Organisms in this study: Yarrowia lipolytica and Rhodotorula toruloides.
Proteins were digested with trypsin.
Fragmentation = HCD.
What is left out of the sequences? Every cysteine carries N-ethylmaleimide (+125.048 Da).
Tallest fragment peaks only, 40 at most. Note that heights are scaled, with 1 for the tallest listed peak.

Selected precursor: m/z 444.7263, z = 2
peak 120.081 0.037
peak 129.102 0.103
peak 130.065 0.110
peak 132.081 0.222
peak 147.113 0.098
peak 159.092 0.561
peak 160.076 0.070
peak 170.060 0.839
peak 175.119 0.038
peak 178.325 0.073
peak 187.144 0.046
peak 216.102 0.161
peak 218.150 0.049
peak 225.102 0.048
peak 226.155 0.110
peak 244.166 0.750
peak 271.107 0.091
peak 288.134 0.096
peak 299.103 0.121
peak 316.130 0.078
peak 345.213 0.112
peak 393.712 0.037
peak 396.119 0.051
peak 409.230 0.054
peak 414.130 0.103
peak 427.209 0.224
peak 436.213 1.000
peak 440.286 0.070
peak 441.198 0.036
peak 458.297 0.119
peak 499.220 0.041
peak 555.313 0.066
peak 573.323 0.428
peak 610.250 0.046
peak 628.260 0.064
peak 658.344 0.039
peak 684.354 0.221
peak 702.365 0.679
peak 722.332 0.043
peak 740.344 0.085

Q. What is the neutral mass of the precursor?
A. Neutral mass = 2 × (m/z − 1.00728) = 887.438 Da.

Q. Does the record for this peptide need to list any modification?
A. Negative.

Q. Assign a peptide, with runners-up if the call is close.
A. {"WEDLTPK": "99%"}

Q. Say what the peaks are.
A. 129.102 is y1-H2O | 147.113 is y1 | 159.092 is imm. W | 226.155 is y2-H2O | 244.166 is y2 | 288.134 is a2 | 316.130 is b2 | 345.213 is y3 | 436.213 is p-NH3^2+ | 440.286 is y4-H2O | 458.297 is y4 | 555.313 is y5-H2O | 573.323 is y5 | 684.354 is y6-H2O | 702.365 is y6

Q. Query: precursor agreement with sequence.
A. Compared with the calculated m/z (444.7267), the error amounts to -0.9 ppm.

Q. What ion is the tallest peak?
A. The ion p-NH3^2+ accounts for m/z 436.213: the whole peptide after loss of ammonia.

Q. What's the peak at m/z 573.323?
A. That peak, m/z 573.323, is y5: the last 5 residues (DLTPK), charge 1+.